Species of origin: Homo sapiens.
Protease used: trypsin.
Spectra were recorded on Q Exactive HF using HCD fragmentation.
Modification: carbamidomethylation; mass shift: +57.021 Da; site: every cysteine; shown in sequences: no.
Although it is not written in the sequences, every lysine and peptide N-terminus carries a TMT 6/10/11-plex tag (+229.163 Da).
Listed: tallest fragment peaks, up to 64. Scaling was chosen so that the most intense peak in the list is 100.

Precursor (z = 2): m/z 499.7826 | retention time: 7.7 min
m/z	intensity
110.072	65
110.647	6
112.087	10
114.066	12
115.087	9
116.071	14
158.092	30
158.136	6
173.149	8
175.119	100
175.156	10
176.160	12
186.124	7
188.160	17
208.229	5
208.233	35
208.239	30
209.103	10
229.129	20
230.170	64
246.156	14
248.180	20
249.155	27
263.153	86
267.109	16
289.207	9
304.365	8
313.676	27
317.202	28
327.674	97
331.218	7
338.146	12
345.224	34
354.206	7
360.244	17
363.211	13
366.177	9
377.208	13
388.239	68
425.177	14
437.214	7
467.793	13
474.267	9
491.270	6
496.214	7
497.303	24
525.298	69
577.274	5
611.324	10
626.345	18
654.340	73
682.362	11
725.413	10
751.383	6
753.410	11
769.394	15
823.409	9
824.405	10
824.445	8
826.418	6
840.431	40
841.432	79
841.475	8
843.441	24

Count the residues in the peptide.
Residues: 7.

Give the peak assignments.
175.119: y1
246.156: y2
345.224: y3
474.267: y4
611.324: y5
682.362: y6
317.202: b1
388.239: b2
525.298: b3
654.340: b4
327.674: b4^2
753.410: b5
377.208: b5^2
824.445: b6
158.092: y1-NH3
229.129: y2-NH3
289.207: a1
360.244: a2
497.303: a3
626.345: a4
725.413: a5
491.270: precursor-NH3^2
209.103: internal AH
267.109: internal HQ(+0.98)
338.146: internal AHQ(+0.98)
366.177: internal HQ(+0.98)V
437.214: internal AHQ(+0.98)V
110.072: imm. H
112.087: imm. R-NH3
230.170: whole tag

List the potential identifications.
SAHQ(+0.98)VAR
Confidence in the match: 0.99

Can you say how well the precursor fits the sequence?
The calculated m/z comes out at 499.7827, for an error of -0.1 ppm.

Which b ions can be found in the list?
b1, b2, b3, b4, b5 and b6.

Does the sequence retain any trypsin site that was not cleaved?
The peptide contains none.

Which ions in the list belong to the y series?
y1, y2, y3, y4, y5 and y6.